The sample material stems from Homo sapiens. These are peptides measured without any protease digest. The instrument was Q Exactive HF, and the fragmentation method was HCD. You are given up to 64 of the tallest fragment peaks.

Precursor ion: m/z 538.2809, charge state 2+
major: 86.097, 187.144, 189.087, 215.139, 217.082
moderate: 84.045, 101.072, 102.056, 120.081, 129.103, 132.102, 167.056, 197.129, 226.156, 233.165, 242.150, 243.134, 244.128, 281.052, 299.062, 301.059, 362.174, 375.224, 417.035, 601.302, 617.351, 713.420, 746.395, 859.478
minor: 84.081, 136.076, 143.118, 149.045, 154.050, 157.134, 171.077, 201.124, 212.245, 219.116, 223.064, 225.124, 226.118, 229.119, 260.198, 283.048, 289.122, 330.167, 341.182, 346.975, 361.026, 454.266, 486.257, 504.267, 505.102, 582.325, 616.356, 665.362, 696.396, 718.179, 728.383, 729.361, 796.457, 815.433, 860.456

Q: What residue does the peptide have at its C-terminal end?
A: L/I, that is, leucine or isoleucine.

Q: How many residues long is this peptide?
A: Its length is 9 residues.

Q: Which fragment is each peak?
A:
immonium E-H2O 84.045
immonium K-NH3 84.081
immonium L/I 86.097
immonium E 102.056
y1 132.102
a2 189.087
b2 217.082
y2 260.198
b3 330.167
y3 375.224
y4-H2O 486.257
y4 504.267
y5 617.351
y6-H2O 728.383
y6-NH3 729.361
y6 746.395
y7 859.478

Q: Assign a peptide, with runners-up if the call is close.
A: SELELEDKL
Conf.: 99%
Other possibilities: none in contention

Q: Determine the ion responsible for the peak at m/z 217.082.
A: The peak at m/z 217.082 is the ion b2, which here means the first 2 residues (SE), charge 1+.